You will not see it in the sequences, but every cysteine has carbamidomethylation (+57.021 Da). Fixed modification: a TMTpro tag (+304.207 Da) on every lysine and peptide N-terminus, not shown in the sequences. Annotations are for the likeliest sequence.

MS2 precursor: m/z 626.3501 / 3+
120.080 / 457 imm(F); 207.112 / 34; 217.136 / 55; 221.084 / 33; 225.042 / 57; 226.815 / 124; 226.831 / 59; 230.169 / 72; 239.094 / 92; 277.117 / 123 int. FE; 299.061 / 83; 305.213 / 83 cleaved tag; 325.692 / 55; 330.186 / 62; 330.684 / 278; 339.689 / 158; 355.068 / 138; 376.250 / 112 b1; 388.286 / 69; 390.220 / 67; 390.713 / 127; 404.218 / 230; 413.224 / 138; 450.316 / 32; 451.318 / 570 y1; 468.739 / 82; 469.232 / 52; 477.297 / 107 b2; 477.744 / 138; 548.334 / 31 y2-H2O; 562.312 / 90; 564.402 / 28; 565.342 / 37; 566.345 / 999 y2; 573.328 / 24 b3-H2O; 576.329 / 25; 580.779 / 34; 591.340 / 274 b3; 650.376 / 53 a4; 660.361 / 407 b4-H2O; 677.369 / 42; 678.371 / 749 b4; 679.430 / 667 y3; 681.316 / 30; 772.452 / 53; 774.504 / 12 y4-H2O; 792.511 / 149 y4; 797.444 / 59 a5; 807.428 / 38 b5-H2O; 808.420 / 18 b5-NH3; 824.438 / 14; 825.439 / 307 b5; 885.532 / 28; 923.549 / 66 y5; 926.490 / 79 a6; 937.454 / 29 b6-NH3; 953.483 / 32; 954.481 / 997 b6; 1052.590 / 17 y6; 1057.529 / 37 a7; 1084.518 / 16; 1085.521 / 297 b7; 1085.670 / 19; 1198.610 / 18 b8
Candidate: ATNSFEMLLDK, probability 75%; ATNSFEMILDK, probability 20%
Mass alone cannot separate the I and L versions.
Neutral mass: 1876.028 Da

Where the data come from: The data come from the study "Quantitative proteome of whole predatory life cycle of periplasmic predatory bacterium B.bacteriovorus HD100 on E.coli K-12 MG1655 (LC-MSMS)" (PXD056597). organism=Bdellovibrio bacteriovorus HD100. Sample details: strain: HD100 and K-12 MG1655; material: cell pellet; genotype: wild type; medium: Ca/HEPES buffer. The protease used was trypsin. MS instrument: Orbitrap Fusion Lumos.